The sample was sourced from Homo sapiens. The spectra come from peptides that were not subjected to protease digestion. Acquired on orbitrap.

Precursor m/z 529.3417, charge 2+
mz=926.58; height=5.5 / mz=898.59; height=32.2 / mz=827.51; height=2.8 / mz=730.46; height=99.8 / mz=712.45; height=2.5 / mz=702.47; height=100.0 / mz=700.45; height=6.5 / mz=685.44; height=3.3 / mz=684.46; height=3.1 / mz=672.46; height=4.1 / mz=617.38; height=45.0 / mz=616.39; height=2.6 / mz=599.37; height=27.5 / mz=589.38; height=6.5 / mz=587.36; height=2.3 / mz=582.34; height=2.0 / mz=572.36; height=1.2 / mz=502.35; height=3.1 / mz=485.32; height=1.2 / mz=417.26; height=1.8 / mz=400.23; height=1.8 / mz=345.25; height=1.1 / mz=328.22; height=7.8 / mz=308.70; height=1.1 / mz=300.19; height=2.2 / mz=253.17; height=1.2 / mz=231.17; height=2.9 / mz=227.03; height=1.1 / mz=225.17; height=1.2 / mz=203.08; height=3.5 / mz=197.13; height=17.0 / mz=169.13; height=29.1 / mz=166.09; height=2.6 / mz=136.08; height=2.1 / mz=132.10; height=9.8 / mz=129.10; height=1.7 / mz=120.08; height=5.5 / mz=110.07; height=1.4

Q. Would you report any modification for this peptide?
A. None to report.

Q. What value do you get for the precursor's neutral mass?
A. Mass (neutral) 1056.669 Da, computed as (m/z − 1.00728) × 2.

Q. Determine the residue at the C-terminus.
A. Leucine or isoleucine (L/I).

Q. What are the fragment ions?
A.
a6	702.47
b6	730.46
b5	617.38
a8	898.59
internal-PV-CO	169.13
b5-H2O	599.37
internal-PV	197.13
y1	132.10
y3	328.22
a5	589.38
b8	926.58
Imm-F	120.08
y2	231.17
b7	827.51
b6-H2O	712.45
b5-H2O²⁺	300.19
b3-NH3	400.23
b3	417.26
b2-NH3	253.17

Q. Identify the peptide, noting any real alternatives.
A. RLFLSLPVL 99%